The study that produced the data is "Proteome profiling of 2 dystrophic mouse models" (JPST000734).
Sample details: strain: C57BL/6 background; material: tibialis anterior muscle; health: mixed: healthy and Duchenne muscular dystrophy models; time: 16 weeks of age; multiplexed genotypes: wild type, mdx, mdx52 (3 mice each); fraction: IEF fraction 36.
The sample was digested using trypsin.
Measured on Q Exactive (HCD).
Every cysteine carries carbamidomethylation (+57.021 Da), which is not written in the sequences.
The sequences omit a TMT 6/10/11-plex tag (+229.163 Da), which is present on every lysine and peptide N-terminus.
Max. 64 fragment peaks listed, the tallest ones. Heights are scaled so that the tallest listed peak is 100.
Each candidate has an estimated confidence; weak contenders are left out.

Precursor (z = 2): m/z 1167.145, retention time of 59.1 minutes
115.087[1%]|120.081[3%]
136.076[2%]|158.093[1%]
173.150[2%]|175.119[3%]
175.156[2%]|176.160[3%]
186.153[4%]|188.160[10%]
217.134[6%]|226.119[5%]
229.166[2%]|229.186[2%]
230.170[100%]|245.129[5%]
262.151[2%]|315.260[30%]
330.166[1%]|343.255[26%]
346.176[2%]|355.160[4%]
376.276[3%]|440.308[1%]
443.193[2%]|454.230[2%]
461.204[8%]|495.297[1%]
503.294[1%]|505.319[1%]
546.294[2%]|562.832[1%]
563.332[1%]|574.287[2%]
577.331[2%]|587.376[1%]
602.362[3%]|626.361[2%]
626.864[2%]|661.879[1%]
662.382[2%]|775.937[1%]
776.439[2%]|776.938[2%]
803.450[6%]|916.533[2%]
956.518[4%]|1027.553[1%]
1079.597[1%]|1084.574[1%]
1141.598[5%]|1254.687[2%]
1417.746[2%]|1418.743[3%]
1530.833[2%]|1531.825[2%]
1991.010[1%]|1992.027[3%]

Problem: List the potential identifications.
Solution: IPFTDIYIGGAPQEVLQSR
ID confidence: secure
Lower-ranked matches: n/a

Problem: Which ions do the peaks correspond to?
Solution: whole tag (230.170), a1 (315.260), b1 (343.255), int PFTD (461.204), b5 (803.450), int GAP (226.119), y11 (1141.598), y8 (956.518), int PQE (355.160), F immonium (120.081), y5 (602.362), y18 isotope (1992.027), y1 (175.119), y13 isotope (1418.743), y14 isotope (1531.825), int PFT (346.176), y14 (1530.833), y12 (1254.687), int PQEV (454.230), y2 (262.151), y13 (1417.746), Y immonium (136.076), b6 (916.533), int PFTDI (574.287), b7 (1079.597), y18 (1991.010), y9 (1027.553), y10 (1084.574), y1-NH3 (158.093), b3 (587.376), y4 (503.294), b2 (440.308), int TDI (330.166)